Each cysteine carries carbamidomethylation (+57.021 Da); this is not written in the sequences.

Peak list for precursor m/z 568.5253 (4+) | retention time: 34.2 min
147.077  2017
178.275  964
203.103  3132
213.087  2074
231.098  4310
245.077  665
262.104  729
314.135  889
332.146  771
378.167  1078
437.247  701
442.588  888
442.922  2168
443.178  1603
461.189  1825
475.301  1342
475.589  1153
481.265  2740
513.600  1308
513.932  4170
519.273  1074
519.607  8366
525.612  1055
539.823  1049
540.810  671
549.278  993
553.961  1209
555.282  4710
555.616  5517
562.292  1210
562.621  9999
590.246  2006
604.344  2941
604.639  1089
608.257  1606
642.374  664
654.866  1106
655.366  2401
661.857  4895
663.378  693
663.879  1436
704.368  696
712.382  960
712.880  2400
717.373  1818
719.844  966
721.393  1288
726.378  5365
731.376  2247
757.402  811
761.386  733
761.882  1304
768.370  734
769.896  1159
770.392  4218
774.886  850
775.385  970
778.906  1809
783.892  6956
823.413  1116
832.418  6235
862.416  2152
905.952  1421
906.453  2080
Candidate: TETEFPDEDEETRLYRLK
Confidence: 99%
Mods: none; Molecular formula: C98H151N25O37; Precursor error: +0.8 ppm; Share of listed intensity explained: 49%; Bond coverage: 10 of 17; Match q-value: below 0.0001; Protein match: RNA-binding protein 33 (RBM33, Q96EV2); Residues: 776-793; Stretches of unproven order: T1-E2, T12-K18
Ions assigned:
147.077  2017 "unassigned"
178.275  964 "unassigned"
203.103  3132 "a2"
213.087  2074 "b2-H2O"
231.098  4310 "b2"
245.077  665 "internal-DE"
262.104  729 "unassigned"
314.135  889 "b3-H2O"
332.146  771 "b3"
378.167  1078 "internal-TEF"
437.247  701 "unassigned"
442.588  888 "unassigned"
442.922  2168 "unassigned"
443.178  1603 "b4-H2O"
461.189  1825 "b4"
475.301  1342 "y7++"
475.589  1153 "unassigned"
481.265  2740 "unassigned"
513.600  1308 "unassigned"
513.932  4170 "unassigned"
519.273  1074 "unassigned"
519.607  8366 "unassigned"
525.612  1055 "unassigned"
539.823  1049 "y8++"
540.810  671 "unassigned"
549.278  993 "unassigned"
553.961  1209 "unassigned"
555.282  4710 "y13+++"
555.616  5517 "y13+++ M+1"
562.292  1210 "unassigned"
562.621  9999 "unassigned"
590.246  2006 "b5-H2O"
604.344  2941 "y9++"
604.639  1089 "unassigned"
608.257  1606 "b5"
642.374  664 "unassigned"
654.866  1106 "unassigned"
655.366  2401 "unassigned"
661.857  4895 "y10++"
663.378  693 "unassigned"
663.879  1436 "unassigned"
704.368  696 "unassigned"
712.382  960 "unassigned"
712.880  2400 "unassigned"
717.373  1818 "y11-H2O++"
719.844  966 "unassigned"
721.393  1288 "unassigned"
726.378  5365 "y11++"
731.376  2247 "unassigned"
757.402  811 "unassigned"
761.386  733 "unassigned"
761.882  1304 "unassigned"
768.370  734 "unassigned"
769.896  1159 "unassigned"
770.392  4218 "unassigned"
774.886  850 "y12-H2O++"
775.385  970 "y12-NH3++"
778.906  1809 "unassigned"
783.892  6956 "y12++"
823.413  1116 "y13-H2O++"
832.418  6235 "y13++"
862.416  2152 "unassigned"
905.952  1421 "y14++"
906.453  2080 "y14++ M+1"

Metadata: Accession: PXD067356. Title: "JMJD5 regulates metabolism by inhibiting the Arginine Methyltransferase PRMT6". Organisms in this study: Homo sapiens and Mus musculus. Recorded for this sample: genotype: JMJD5 wild type. Digestion protease: trypsin. Fragmentation was carried out by HCD, with Orbitrap Fusion Lumos as the instrument.